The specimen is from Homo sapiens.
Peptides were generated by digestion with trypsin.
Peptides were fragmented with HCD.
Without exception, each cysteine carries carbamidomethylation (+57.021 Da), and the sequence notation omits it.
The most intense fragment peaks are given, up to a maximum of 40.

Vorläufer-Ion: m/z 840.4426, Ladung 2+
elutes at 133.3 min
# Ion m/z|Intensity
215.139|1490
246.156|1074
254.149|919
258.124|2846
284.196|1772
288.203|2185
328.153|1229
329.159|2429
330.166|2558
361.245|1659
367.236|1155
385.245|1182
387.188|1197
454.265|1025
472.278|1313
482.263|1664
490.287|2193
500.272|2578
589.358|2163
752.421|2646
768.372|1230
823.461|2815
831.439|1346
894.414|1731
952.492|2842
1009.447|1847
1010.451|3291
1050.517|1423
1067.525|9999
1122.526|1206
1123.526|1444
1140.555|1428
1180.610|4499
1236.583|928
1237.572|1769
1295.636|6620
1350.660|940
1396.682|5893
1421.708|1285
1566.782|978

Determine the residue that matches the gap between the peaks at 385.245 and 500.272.
Observed 115.027, residue mass 115.027, matched to aspartate (D).

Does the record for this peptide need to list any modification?
Yes: deamidation on N7.

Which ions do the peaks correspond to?
361.245,y3 +TLK
490.287,y4 +E
589.358,y5 +V
752.421,y6 +Y
823.461,y7 +A
952.492,y8 +E
1067.525,y9 +N(+0.98)
1180.610,y10 +I
1295.636,y11 +D
1396.682,y12 +T
1566.782,y14 +GL
284.196,b3 +LGL
385.245,b4 +T
500.272,b5 +D
472.278,y4-H2O
367.236,b4-H2O
482.263,b5-H2O
831.439,prec-H2O^2+
215.139,internal LT
330.166,internal LTD
387.188,internal GLTD

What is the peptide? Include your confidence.
LGLTDIN(+0.98)EAYVETLK
Probability correct: 99%

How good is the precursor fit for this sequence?
Calc. m/z 840.4405, error +2.4 ppm.

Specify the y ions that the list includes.
y3, y4, y5, y6, y7, y8, y9, y10, y11, y12 and y14.

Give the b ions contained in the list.
b3, b4 and b5.

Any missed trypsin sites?
Count: 0.